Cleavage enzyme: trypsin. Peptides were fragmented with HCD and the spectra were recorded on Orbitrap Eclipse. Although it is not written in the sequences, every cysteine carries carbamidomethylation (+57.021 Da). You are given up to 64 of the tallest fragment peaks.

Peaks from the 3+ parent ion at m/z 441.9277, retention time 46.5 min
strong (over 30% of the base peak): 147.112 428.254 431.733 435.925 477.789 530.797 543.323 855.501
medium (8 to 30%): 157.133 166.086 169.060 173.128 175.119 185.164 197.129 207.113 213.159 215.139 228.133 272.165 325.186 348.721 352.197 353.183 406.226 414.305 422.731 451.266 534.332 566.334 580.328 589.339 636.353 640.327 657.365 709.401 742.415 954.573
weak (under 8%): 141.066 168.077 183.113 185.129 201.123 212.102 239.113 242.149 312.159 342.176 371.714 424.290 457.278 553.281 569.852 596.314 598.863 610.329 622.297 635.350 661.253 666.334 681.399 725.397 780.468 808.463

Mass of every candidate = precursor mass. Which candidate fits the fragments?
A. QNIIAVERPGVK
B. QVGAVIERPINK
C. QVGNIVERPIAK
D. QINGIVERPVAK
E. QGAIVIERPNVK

Candidate E. How many b and y ions match? 4 for A, 3 for B, 3 for C, 3 for D and 11 for E.

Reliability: high, 99%
Fragment annotation: y1 +K at 147.112 | y4 +PNV at 457.278 | y6 +ER at 742.415 | y6²⁺ at 371.714 | y7 +I at 855.501 | y7²⁺ at 428.254 | y8 +V at 954.573 | y8²⁺ at 477.789 | y9²⁺ +I at 534.332 | y10²⁺ +A at 569.852 | b11²⁺ at 589.339 | y6-NH3 at 725.397 | b2-H2O at 168.077 | b2-NH3 at 169.060 | b3-H2O at 239.113 | b4-H2O at 352.197 | b4-NH3 at 353.183 | b5-H2O at 451.266 | b10-H2O²⁺ at 530.797 | b11-H2O²⁺ at 580.328 | p-H2O³⁺ at 435.925 | internal-AI-CO at 157.133 | internal-AI at 185.129 | internal-IV-CO at 185.164 | internal-PN at 212.102 | internal-IV at 213.159 | internal-GAI at 242.149